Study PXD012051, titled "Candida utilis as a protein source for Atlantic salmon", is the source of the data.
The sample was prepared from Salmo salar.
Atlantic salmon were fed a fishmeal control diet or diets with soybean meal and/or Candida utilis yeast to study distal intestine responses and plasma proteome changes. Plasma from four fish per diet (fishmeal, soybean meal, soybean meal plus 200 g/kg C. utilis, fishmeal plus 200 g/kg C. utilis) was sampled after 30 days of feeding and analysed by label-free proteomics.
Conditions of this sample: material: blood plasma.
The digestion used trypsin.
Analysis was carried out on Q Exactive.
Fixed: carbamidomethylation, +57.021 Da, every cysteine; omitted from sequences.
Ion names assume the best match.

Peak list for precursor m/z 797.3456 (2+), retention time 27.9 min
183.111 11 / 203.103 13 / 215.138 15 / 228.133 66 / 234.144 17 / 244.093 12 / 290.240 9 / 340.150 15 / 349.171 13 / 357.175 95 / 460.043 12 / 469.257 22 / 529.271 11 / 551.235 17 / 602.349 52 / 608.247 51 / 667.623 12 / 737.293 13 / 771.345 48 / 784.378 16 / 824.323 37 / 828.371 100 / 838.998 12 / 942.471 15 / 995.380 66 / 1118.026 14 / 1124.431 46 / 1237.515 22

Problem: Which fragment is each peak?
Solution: y2 +SK at 234.144, y3 +D at 349.171, y5 +SD at 551.235, y6 +G at 608.247, y7 +E at 737.293, y8 +S at 824.323, y10 +GN at 995.380, y11 +E at 1124.431, y12 +L at 1237.515, b2 +IN at 228.133, b3 +E at 357.175, b3-NH3 at 340.150, int. NE at 244.093

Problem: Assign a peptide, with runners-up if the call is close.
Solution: INELEGNSEGSDDSK
ID confidence: 0.99
Alternatives: -

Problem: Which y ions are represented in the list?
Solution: y2, y3, y5, y6, y7, y8, y10, y11 and y12.

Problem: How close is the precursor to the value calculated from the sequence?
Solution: Theoretical m/z 797.3474; mass error -2.2 ppm.